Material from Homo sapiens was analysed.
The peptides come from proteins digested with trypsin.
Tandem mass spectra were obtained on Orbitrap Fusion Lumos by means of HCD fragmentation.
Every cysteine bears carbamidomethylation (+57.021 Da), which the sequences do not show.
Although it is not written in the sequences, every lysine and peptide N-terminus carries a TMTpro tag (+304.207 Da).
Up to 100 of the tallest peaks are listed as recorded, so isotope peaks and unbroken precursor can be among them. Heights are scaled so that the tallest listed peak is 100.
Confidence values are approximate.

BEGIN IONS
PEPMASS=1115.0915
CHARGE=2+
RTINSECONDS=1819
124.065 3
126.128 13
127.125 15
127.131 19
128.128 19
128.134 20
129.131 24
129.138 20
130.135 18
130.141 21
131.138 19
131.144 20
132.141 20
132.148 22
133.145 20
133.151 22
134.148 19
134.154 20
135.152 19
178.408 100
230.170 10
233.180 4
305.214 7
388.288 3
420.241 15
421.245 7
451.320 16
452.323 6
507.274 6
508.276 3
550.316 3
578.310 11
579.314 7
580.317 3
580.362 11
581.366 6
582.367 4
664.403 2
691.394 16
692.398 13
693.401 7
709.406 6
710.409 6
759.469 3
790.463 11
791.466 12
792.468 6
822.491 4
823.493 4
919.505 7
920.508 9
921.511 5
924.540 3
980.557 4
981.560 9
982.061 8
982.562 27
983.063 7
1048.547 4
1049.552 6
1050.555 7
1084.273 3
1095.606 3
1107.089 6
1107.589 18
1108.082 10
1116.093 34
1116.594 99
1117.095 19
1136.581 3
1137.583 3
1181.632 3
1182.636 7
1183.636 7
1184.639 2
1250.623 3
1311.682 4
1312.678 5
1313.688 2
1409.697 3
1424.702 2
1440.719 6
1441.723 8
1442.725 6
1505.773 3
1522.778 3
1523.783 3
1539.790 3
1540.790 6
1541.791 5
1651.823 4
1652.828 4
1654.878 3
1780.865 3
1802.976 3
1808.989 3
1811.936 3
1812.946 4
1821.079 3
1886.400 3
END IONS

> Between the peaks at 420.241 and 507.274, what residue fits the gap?
Spacing 87.033 -> serine (S), residue mass 87.032.

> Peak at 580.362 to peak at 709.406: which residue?
The step is 129.044; glutamate (E) has residue mass 129.043 and matches it.

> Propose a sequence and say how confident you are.
DSALVEESNGTLEEK
Confidence in the match: secure

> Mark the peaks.
- 126.128: tag reporter
- 127.125: tag reporter
- 127.131: tag reporter
- 128.128: tag reporter
- 128.134: tag reporter
- 129.131: tag reporter
- 129.138: tag reporter
- 130.135: tag reporter
- 130.141: tag reporter
- 131.138: tag reporter
- 131.144: tag reporter
- 132.141: tag reporter
- 132.148: tag reporter
- 133.145: tag reporter
- 133.151: tag reporter
- 134.148: tag reporter
- 134.154: tag reporter
- 135.152: tag reporter
- 305.214: tag ion
- 420.241: b1+
- 421.245: b1+ iso1
- 451.320: y1+
- 452.323: y1+ iso1
- 507.274: b2+
- 508.276: b2+ iso1
- 550.316: a3+
- 578.310: b3+
- 579.314: b3+ iso1
- 580.317: b3+ iso2
- 580.362: y2+
- 581.366: y2+ iso1
- 582.367: y2+ iso2
- 691.394: b4+
- 692.398: b4+ iso1
- 693.401: b4+ iso2
- 709.406: y3+
- 790.463: b5+
- 822.491: y4+
- 919.505: b6+
- 980.557: y6+
- 1048.547: b7+
- 1181.632: y8+

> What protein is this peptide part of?
tRNA (adenine(58)-N(1))-methyltransferase non-catalytic subunit TRM6 (TRMT6, Q9UJA5), residues 281 to 295.